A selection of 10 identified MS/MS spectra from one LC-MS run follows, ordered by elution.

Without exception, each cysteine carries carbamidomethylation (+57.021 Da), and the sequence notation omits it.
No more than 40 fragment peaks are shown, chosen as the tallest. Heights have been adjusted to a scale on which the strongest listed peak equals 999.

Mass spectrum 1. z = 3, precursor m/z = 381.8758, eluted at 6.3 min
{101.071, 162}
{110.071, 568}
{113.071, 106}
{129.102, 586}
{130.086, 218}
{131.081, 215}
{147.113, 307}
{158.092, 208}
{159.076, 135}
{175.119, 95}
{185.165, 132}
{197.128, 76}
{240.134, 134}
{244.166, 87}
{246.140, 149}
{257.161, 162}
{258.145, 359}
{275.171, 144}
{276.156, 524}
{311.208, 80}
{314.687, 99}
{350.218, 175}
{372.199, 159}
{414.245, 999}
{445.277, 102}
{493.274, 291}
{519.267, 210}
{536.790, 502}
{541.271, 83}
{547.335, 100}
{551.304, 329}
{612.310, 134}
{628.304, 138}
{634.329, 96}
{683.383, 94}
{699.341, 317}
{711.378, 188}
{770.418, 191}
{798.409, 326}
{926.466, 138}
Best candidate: ASGRTPEAVQK [near certain]
Chemical formula: C47H82N16O17
Share of listed intensity explained: 40%
Residues whose order the peaks leave open: G3-R4, T5-E7, A8-V9
Ions assigned: 129.102 y1-H2O; 536.790 y10(2+); 258.145 y2-NH3; 699.341 b7; 147.113 y1; 493.274 y9(2+); 130.086 y1-NH3; 131.081 a2; 101.071 immonium Q; 257.161 y2-H2O; 372.199 b4; 275.171 y2; 159.076 b2; 445.277 y4

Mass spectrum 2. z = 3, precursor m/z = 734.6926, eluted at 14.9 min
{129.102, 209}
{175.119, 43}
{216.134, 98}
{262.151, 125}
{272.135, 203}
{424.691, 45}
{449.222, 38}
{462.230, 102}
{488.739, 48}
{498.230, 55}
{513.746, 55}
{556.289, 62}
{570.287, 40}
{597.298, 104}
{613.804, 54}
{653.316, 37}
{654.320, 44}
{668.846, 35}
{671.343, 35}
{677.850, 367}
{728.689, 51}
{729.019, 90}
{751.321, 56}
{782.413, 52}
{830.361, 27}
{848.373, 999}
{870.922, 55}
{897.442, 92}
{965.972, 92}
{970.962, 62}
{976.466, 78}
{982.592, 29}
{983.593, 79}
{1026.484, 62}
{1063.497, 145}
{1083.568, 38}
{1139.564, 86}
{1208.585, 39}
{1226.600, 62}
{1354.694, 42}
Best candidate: RDPEVGKDELSKPSSDAESR [near certain]
Chemical formula: C89H148N28O37
Share of listed intensity explained: 89%
Residues whose order the peaks leave open: R1-D2, P3-E4, S14-D16, A17-E18
Ions assigned: 848.373 y8; 677.850 b12(2+); 272.135 b2; 1063.497 y10; 262.151 y2; 597.298 b5; 462.230 y4; 216.134 int(SK); 897.442 b8; 965.972 y18(2+); 729.019 parent-NH3(3+); 1139.564 b10; 976.466 y9; 1026.484 b9; 970.962 b18(2+); 1226.600 b11; 751.321 y7; 498.230 b4; 513.746 b9(2+); 870.922 b16(2+); 613.804 b11(2+); 782.413 b7; 728.689 parent-H2O(3+); 488.739 y9(2+); 424.691 y8(2+); 654.320 b6; 175.119 y1; 1354.694 b12; 570.287 b10(2+); 1208.585 b11-H2O; 449.222 b8(2+); 653.316 y12(2+); 668.846 b12-H2O(2+); 830.361 y8-H2O

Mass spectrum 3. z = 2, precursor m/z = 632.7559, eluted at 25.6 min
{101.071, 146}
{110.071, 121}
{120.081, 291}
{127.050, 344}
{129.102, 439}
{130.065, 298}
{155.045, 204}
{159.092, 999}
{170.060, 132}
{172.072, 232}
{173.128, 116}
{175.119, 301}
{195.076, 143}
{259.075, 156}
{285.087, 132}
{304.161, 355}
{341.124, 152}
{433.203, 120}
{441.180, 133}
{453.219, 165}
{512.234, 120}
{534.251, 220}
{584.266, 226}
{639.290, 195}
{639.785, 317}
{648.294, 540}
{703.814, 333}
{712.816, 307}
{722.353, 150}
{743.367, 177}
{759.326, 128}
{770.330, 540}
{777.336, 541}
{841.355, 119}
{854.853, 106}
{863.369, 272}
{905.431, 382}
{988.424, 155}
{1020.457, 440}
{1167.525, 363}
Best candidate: EM[+15.9949]FDDVSYDK [very likely]
Chemical formula: C54H77N11O22S
Share of listed intensity explained: 12%
Residues whose order the peaks leave open: E1-M2, D4-V6, S7-K10
Ions assigned: 129.102 y1-H2O; 120.081 immonium F; 259.075 b2-H2O; 988.424 y8; 512.234 y4; 841.355 y7

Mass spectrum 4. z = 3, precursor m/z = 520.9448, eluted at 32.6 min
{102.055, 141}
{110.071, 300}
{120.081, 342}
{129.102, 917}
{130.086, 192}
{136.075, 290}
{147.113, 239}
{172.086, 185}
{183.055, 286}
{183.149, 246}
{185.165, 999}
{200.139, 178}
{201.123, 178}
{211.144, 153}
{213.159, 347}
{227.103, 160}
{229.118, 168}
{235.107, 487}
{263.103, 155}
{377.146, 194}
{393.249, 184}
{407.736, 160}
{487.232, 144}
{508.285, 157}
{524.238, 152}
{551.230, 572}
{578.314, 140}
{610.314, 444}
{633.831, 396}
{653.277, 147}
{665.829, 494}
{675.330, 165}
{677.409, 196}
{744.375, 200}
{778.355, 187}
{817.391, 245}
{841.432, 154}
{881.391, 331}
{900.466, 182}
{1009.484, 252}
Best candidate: IVEPLKDIETM[+15.9949]EK [near certain]
Chemical formula: C68H117N15O24S
Share of listed intensity explained: 46%
Residues whose order the peaks leave open: I1-V2, P4-L5, D7-I8, T10-E12
Ions assigned: 185.165 a2; 129.102 y1-H2O; 665.829 y11-H2O(2+); 610.314 y10(2+); 213.159 b2; 881.391 y7; 1009.484 y8; 817.391 y7-CH4SO; 147.113 y1; 130.086 y1-NH3; 524.238 y4; 653.277 y5; 102.055 immonium E; 578.314 y10-CH4SO(2+)

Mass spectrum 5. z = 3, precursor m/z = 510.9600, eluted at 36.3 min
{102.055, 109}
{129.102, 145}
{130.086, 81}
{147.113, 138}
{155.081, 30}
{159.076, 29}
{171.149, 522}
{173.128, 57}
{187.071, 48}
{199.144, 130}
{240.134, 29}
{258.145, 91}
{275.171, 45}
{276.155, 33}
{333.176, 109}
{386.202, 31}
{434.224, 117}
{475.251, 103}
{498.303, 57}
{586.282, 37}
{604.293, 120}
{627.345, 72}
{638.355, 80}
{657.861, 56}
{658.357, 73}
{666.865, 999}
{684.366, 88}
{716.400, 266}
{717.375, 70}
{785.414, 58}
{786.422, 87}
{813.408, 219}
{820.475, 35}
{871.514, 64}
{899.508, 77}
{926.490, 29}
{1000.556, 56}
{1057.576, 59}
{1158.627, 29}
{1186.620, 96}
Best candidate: VVGPIRFTNITGEK [near certain]
Chemical formula: C69H115N19O20
Share of listed intensity explained: 69%
Residues whose order the peaks leave open: P4-I10
Ions assigned: 666.865 y12(2+); 171.149 a2; 716.400 y13(2+); 129.102 y1-H2O; 147.113 y1; 199.144 b2; 434.224 y4; 333.176 y3; 102.055 immonium E; 258.145 y2-H2O; 684.366 b13-NH3(2+); 130.086 y1-NH3; 638.355 y11(2+); 658.357 y12-NH3(2+); 657.861 y12-H2O(2+); 187.071 int(GE); 276.155 y2; 386.202 int(NITG); 155.081 int(GP); 159.076 int(TG)
Further peaks fit a co-eluting peptide: VRELEGELEAEQK/3 at m/z 510.60, with 275.171 y2; 475.251 y4; 498.303 b4; 604.293 y5; 627.345 b5; 717.375 y6; 813.408 b7; 926.490 b8

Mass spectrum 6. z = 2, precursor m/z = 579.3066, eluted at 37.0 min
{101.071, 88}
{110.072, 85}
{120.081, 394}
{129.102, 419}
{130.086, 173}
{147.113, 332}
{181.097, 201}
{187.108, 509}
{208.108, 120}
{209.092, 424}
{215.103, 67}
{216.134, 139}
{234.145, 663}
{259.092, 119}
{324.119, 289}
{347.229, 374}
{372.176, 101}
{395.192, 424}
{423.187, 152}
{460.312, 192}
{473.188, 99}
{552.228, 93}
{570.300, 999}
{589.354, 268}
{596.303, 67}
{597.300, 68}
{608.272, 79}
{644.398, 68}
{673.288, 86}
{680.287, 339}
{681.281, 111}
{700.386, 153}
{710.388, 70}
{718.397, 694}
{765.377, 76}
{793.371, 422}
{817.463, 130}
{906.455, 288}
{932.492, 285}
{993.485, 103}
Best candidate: QPDVEEILSK [near certain]
Chemical formula: C50H84N12O19
Share of listed intensity explained: 82%
Residues whose order the peaks leave open: Q1-P2
Ions assigned: 570.300 parent-H2O(2+); 718.397 y6; 234.145 y2; 187.108 int(DV-CO); 209.092 b2-NH3; 793.371 b7-H2O; 129.102 y1-H2O; 347.229 y3; 680.287 b6-H2O; 147.113 y1; 324.119 b3-NH3; 906.455 b8-H2O; 932.492 y8; 589.354 y5; 460.312 y4; 130.086 y1-NH3; 700.386 y6-H2O; 423.187 b4-NH3; 216.134 y2-H2O; 817.463 y7; 208.108 b2-H2O; 259.092 int(EE); 993.485 b9-H2O; 372.176 int(EEI); 473.188 int(DVEE); 552.228 b5-NH3; 101.071 a1; 215.103 int(DV)

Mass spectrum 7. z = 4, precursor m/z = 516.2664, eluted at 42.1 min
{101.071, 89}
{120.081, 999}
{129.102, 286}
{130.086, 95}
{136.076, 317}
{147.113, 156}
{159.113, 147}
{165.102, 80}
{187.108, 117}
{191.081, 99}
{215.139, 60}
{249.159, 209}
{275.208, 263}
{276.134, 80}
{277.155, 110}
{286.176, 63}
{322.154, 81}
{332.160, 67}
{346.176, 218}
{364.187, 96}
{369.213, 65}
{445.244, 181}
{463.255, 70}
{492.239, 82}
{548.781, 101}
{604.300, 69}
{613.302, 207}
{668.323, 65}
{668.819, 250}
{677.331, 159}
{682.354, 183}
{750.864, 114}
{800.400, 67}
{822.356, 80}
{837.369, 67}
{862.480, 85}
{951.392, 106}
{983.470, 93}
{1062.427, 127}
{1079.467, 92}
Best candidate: LYSVVFQEICNRYDKK [near certain]
Chemical formula: C93H144N24O27S
Share of listed intensity explained: 77%
Residues whose order the peaks leave open: L1-Y2, C10-D14
Ions assigned: 120.081 immonium F; 136.076 immonium Y; 129.102 y1-H2O; 275.208 y2; 668.819 y10-NH3(2+); 346.176 b3-H2O; 249.159 a2; 613.302 y9(2+); 445.244 b4-H2O; 677.331 y10(2+); 147.113 y1; 187.108 y3-NH3(2+); 750.864 y11(2+); 277.155 b2; 548.781 y8(2+); 364.187 b3; 130.086 y1-NH3; 983.470 y7; 101.071 immonium Q; 492.239 y7(2+); 276.134 int(FQ); 463.255 b4; 604.300 y9-H2O(2+); 800.400 y12(2+); 668.323 y10-H2O(2+); 286.176 int(SVV)

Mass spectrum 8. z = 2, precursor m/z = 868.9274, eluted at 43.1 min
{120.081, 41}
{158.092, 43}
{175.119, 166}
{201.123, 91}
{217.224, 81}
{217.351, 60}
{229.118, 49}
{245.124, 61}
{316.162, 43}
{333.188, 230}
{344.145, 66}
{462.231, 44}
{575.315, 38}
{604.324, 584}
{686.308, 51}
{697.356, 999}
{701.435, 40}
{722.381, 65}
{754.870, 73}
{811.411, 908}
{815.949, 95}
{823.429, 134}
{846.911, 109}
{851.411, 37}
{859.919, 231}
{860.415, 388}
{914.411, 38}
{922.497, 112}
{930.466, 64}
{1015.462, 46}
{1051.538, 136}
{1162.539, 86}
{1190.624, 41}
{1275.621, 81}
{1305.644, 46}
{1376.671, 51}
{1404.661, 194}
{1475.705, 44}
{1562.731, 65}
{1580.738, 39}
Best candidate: DLDADREVTFLEASR [near certain]
Chemical formula: C73H117N21O28
Share of listed intensity explained: 90%
Residues whose order the peaks leave open: A4-D5
Ions assigned: 697.356 y12(2+); 811.411 y14(2+); 604.324 y10(2+); 860.415 parent-NH3(2+); 859.919 parent-H2O(2+); 333.188 y3; 1404.661 b12; 175.119 y1; 1051.538 y9; 823.429 y7; 922.497 y8; 201.123 a2; 1162.539 b10; 1275.621 b11; 754.870 y13(2+); 344.145 b3; 1562.731 b14; 722.381 y6; 245.124 y2-NH3; 686.308 b6; 1376.671 y12-NH3; 229.118 b2; 1015.462 b9; 1305.644 y11-NH3; 1475.705 b13; 462.231 y4; 316.162 y3-NH3; 158.092 y1-NH3; 1190.624 y10-NH3; 120.081 immonium F; 575.315 y5

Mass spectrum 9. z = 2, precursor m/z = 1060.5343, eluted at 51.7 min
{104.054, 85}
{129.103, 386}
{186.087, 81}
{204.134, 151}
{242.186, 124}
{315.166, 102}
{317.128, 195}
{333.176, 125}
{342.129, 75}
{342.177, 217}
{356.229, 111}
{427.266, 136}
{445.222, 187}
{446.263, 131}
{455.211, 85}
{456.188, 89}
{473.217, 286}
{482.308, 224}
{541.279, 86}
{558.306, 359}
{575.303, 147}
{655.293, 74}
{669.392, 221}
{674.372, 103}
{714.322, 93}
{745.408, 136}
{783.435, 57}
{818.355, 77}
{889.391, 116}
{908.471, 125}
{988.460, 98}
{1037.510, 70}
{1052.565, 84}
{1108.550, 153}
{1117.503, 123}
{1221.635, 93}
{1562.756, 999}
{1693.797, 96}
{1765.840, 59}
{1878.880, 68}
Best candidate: IKNAMPEDIAEYAVEIEGK [near certain]
Chemical formula: C93H150N22O32S
Share of listed intensity explained: 72%
Residues whose order the peaks leave open: I1-K2, P6-D8, G18-K19
Ions assigned: 1562.756 y14; 129.103 y1-H2O; 558.306 b5; 317.128 int(NAM); 445.222 int(KNAM); 1108.550 y10; 204.134 y2; 575.303 y5; 745.408 y7; 427.266 b4; 446.263 y4; 908.471 y8; 333.176 y3; 242.186 b2; 356.229 b3; 674.372 y6; 315.166 y3-H2O; 1693.797 y15; 1221.635 y11; 541.279 b5-NH3; 455.211 int(PEDI); 104.054 immonium M; 186.087 int(NA); 342.129 int(PED); 655.293 int(PEDIAE); 1037.510 y9; 1878.880 y17

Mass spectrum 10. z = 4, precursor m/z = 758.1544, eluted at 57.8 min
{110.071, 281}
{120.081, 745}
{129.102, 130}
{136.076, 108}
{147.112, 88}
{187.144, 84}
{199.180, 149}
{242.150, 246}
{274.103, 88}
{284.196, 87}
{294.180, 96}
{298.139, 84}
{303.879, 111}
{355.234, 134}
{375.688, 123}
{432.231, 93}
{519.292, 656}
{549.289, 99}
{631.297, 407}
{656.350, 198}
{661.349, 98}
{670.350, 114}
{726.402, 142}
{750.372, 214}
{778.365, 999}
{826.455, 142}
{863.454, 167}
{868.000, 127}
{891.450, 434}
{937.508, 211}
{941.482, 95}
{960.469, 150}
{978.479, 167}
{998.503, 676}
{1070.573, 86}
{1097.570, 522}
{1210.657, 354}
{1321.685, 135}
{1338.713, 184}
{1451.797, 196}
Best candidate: MRQSGAFLSTSEGLILQLVGDAVHPQFK [near certain]
Chemical formula: C135H217N37O40S
Share of listed intensity explained: 87%
Residues whose order the peaks leave open: M1-A6, T10-E12, G13-I15, A22-V23, P25-Q26
Ions assigned: 778.365 b7; 120.081 immonium F; 998.503 y9; 519.292 y4; 1097.570 y10; 891.450 b8; 631.297 b6; 1210.657 y11; 110.071 immonium H; 242.150 int(LQ); 750.372 a7; 656.350 y5; 1451.797 y13; 1338.713 y12; 978.479 b9; 863.454 a8; 960.469 b9-H2O; 826.455 y7; 726.402 y13(2+); 1321.685 y12-NH3; 355.234 int(ILQ); 129.102 y1-H2O; 868.000 y16(2+); 549.289 y10(2+); 661.349 y12-NH3(2+); 294.180 y2; 941.482 y8; 274.103 int(SEG); 147.112 y1; 284.196 int(GLI)

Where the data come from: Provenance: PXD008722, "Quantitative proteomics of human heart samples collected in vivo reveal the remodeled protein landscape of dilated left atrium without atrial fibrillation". The sample derives from Homo sapiens. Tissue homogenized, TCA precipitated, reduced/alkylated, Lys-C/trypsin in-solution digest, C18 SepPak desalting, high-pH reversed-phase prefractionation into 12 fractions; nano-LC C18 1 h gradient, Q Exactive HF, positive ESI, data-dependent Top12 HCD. Conditions of this sample: material: right atrium biopsy; clinical group: mitral valve regurgitation; fraction: 6. For digestion, trypsin was used. Fragmentation | HCD.